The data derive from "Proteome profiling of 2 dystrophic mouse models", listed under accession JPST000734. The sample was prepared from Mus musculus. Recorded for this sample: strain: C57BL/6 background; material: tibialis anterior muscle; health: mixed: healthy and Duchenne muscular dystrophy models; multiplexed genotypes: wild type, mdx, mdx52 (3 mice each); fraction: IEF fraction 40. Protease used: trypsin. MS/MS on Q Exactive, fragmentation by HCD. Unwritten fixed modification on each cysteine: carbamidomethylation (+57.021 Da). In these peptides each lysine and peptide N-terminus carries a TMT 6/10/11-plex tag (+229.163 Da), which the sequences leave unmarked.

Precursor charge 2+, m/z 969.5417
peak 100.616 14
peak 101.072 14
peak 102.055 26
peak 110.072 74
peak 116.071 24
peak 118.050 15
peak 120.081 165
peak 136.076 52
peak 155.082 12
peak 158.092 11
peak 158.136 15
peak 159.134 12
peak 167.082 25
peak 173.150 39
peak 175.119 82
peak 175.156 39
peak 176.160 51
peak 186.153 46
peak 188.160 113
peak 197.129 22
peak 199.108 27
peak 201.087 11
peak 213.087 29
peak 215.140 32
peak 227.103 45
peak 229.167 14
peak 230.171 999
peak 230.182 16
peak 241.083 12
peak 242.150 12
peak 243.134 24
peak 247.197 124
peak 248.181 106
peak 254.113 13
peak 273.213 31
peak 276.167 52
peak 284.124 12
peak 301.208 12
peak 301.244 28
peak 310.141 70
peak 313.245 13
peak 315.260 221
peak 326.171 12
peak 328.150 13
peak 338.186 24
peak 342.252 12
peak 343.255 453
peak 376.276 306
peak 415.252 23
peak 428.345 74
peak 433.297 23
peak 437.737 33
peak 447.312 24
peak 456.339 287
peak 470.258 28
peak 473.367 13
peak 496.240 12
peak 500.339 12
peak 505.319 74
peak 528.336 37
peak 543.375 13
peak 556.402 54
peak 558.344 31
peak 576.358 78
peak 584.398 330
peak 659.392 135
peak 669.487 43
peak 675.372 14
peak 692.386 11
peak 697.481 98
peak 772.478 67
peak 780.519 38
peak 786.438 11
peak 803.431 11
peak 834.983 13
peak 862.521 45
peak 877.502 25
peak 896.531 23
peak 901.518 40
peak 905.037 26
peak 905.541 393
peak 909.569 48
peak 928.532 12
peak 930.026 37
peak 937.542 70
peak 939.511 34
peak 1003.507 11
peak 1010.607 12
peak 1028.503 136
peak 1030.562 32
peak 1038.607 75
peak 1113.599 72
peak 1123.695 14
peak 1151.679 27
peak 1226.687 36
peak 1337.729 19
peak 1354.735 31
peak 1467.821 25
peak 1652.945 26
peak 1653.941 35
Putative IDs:
- LIQLM(ox)EEIM(ox)AEK, probability 0.99
Chemical formula: C79[13C]8H150N16[15N]2O26S2 | Calculated mass: 1937.0619 Da | Precursor error: +3.6 ppm | Cleavages seen: 7 of 11 | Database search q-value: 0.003 | Organism: Mus musculus | Neutral mass: 1937.069 Da
Peak assignments:
230.171,tag ion
343.255,b1+
584.398,b3+
376.276,y1+
456.339,b2+
315.260,a1+
659.392,y4-CH4SO+
697.481,b4+
576.358,y3+
1038.607,b7-CH4SO+
505.319,y2+
428.345,a2+
937.542,precursor-CH4SO++
772.478,y5-CH4SO+
556.402,a3+
669.487,a4+
901.518,y6-CH4SO+
780.519,b5-CH4SO+
1030.562,y7-CH4SO+
558.344,y3-H2O+
102.055,immonium E
101.072,immonium Q